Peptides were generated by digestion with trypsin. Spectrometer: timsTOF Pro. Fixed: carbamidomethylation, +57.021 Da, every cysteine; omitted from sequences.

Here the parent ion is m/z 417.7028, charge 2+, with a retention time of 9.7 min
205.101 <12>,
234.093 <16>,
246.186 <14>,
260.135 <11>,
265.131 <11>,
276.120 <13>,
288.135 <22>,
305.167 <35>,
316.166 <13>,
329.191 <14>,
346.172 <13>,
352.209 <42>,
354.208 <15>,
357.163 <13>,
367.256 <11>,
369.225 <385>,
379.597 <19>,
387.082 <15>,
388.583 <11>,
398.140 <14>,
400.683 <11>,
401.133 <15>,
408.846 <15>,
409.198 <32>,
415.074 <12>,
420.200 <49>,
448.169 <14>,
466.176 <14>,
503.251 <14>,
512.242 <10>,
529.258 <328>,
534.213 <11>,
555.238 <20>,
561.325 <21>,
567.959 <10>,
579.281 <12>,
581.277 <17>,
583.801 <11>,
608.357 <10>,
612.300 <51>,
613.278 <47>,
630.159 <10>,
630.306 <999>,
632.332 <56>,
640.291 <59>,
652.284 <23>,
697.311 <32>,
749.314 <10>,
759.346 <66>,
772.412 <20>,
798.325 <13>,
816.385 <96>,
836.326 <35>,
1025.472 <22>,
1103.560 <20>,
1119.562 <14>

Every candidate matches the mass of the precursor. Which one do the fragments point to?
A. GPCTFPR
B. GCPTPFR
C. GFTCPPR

Answer: C (GFTCPPR). Matched b and y ions: 0 for A, 0 for B and 6 for C.

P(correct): 0.90
Interpreted peaks: 369.225 = y3+ +PPR; 529.258 = y4+ +C; 265.131 = y4++; 630.306 = y5+ +T; 205.101 = b2+ +GF; 466.176 = b4+ +TC; 612.300 = y5-H2O+; 613.278 = y5-NH3+; 288.135 = b3-H2O+; 448.169 = b4-H2O+